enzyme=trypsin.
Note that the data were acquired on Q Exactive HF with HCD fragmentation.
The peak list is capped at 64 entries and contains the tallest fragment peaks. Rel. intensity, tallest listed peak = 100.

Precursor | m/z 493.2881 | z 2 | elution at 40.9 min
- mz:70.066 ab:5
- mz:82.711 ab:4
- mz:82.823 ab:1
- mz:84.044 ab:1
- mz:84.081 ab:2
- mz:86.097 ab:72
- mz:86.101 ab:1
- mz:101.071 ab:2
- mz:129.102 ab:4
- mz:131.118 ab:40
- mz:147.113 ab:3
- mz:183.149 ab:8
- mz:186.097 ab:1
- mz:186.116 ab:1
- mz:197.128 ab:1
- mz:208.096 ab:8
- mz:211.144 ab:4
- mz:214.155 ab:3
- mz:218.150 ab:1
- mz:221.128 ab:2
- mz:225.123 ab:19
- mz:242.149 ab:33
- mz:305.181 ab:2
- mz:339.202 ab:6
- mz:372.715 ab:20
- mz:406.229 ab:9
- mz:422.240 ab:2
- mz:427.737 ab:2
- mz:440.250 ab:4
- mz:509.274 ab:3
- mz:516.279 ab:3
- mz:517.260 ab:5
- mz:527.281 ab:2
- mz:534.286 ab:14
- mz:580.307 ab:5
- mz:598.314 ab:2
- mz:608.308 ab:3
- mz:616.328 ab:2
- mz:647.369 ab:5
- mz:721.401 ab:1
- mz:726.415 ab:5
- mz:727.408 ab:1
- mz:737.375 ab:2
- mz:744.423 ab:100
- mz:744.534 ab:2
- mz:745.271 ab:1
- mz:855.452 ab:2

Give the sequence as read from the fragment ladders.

The uncharged mass of the precursor at m/z 493.2881 (2+) is 984.562 Da.

Stepping through the y ions from the C-terminus, beginning from water plus a proton (19.018):
y1 147.113: +128.095 = K
y2 218.150: +71.037 = A
y3 305.181: +87.031 = S
y4 406.229: +101.048 = T
y5 534.286: +128.057 = Q
y6 647.369: +113.083 = L/I
y7 744.423: +97.054 = P
The whole peptide (MH+) lies 241.15 above the last y ion, matching a gap consistent with L/I + Q

b series, N-terminal residue first, counted from a proton (1.007):
b2 242.149: +241.142 = a gap consistent with L/I + Q
b3 339.202: +97.053 = P

From these steps alone: [241.142]PLQTSAK. Each L may be isoleucine.

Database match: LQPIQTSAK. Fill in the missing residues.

241.142 = LQ (calculated 241.143)
Its calculated mass is 984.560 Da, and the precursor gives 984.562.

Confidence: 99%
Fragment annotation:
ion	m/z
Imm-P	70.07
Imm-Q-NH3	84.04
Imm-K-NH3	84.08
Imm-L/I	86.10
Imm-Q	101.07
y1-H2O	129.10
y1	147.11
PI-CO internal	183.15
PI internal	211.14
a2	214.16
y2	218.15
b2-NH3	225.12
b2	242.15
y3	305.18
b3	339.20
y7²⁺	372.72
y4	406.23
y8-H2O²⁺	427.74
PIQT internal	440.25
y5-H2O	516.28
y5-NH3	517.26
PIQTS internal	527.28
y5	534.29
PIQTSA internal	598.31
y6	647.37
y7-H2O	726.42
y7	744.42
y8-NH3	855.45